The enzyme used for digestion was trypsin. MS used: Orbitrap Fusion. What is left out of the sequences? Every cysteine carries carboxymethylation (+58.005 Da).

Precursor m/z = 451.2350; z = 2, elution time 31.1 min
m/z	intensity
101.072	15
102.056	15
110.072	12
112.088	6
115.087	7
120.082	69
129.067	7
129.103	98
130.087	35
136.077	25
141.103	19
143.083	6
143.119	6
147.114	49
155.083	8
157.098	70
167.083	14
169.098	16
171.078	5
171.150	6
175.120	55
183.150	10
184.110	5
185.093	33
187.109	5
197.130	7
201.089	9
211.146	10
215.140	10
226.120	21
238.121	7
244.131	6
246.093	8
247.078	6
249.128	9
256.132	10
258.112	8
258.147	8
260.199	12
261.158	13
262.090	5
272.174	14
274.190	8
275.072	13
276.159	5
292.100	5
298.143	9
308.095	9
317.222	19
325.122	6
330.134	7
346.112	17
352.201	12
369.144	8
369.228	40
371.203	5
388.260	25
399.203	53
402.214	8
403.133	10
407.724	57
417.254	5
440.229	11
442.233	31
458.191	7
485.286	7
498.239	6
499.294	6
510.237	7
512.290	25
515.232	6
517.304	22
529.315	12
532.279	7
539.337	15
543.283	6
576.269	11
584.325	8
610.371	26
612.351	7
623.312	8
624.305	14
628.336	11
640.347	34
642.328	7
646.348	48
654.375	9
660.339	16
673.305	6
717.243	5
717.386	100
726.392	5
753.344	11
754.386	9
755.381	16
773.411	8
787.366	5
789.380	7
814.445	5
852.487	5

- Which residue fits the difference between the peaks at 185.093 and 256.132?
  The gap amounts to 71.039; the matching residue is alanine (A) at residue mass 71.037.

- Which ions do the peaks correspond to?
  147.114: y1 +K
260.199: y2 +L
317.222: y3 +G
388.260: y4 +A
517.304: y5 +E
646.348: y6 +E
717.386: y7 +A
814.445: y8 +P
407.724: y8^2
185.093: b2 +SP
256.132: b3 +A
129.103: y1-H2O
130.087: y1-NH3
499.294: y5-H2O
628.336: y6-H2O
167.083: b2-H2O
238.121: b3-H2O
157.098: a2
442.233: parent-H2O^2
258.112: int(EAG)
298.143: int(PAE)
330.134: int(AEE)
102.056: immonium E

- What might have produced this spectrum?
  SPAEEAGLK
Reliability: 99%
Runners-up: none in contention